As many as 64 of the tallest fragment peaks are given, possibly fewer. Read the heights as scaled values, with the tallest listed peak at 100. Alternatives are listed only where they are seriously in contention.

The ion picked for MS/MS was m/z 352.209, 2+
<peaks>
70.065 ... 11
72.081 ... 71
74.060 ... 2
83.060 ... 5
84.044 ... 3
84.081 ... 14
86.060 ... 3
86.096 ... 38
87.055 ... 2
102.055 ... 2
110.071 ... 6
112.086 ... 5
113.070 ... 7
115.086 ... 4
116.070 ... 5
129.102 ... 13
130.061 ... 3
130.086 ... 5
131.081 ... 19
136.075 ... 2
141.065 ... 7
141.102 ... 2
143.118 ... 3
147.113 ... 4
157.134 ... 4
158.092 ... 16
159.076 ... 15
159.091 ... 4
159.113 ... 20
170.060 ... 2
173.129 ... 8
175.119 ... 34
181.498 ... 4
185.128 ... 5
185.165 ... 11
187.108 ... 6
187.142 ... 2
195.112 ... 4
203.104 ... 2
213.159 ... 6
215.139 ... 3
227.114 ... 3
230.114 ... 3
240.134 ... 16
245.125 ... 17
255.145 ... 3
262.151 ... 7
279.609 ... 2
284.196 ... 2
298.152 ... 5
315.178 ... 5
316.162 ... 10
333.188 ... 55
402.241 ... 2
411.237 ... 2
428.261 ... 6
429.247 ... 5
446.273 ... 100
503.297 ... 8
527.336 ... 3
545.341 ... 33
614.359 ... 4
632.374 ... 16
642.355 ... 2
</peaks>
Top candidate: ASVLASR (firm, 99%)
Theoretical neutral mass: 702.4024 Da
Backbone bonds with an ion: 6 of 6
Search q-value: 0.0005
From protein: Trichohyalin (TGME49_225200, S8EXC3)
Location: 1142-1148
Organism: Toxoplasma gondii
Residues the ladder does not order: none
Explained peaks:
<peaks>
70.065 ... 11 unknown
72.081 ... 71 imm. V
74.060 ... 2 unknown
83.060 ... 5 unknown
84.044 ... 3 unknown
84.081 ... 14 unknown
86.060 ... 3 unknown
86.096 ... 38 imm. L/I
87.055 ... 2 unknown
102.055 ... 2 unknown
110.071 ... 6 unknown
112.086 ... 5 imm. R-NH3
113.070 ... 7 unknown
115.086 ... 4 unknown
116.070 ... 5 unknown
129.102 ... 13 unknown
130.061 ... 3 unknown
130.086 ... 5 unknown
131.081 ... 19 a2
136.075 ... 2 unknown
141.065 ... 7 b2-H2O
141.102 ... 2 unknown
143.118 ... 3 unknown
147.113 ... 4 unknown
157.134 ... 4 internal-LA-CO
158.092 ... 16 y1-NH3
159.076 ... 15 b2
159.091 ... 4 unknown
159.113 ... 20 internal-SV-CO
170.060 ... 2 unknown
173.129 ... 8 unknown
175.119 ... 34 y1
181.498 ... 4 unknown
185.128 ... 5 internal-LA
185.165 ... 11 internal-VL-CO
187.108 ... 6 internal-SV
187.142 ... 2 unknown
195.112 ... 4 unknown
203.104 ... 2 unknown
213.159 ... 6 internal-VL
215.139 ... 3 unknown
227.114 ... 3 unknown
230.114 ... 3 unknown
240.134 ... 16 b3-H2O
245.125 ... 17 y2-NH3
255.145 ... 3 unknown
262.151 ... 7 y2
279.609 ... 2 unknown
284.196 ... 2 internal-VLA
298.152 ... 5 unknown
315.178 ... 5 y3-H2O
316.162 ... 10 y3-NH3
333.188 ... 55 y3
402.241 ... 2 unknown
411.237 ... 2 unknown
428.261 ... 6 y4-H2O
429.247 ... 5 y4-NH3
446.273 ... 100 y4
503.297 ... 8 unknown
527.336 ... 3 y5-H2O
545.341 ... 33 y5
614.359 ... 4 y6-H2O
632.374 ... 16 y6
642.355 ... 2 unknown
</peaks>

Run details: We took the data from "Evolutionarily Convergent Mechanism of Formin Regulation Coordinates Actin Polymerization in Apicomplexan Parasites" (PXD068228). Sample organism: Toxoplasma gondii ME49. Enzymatic digestion was performed using trypsin. Instrument: Orbitrap Eclipse.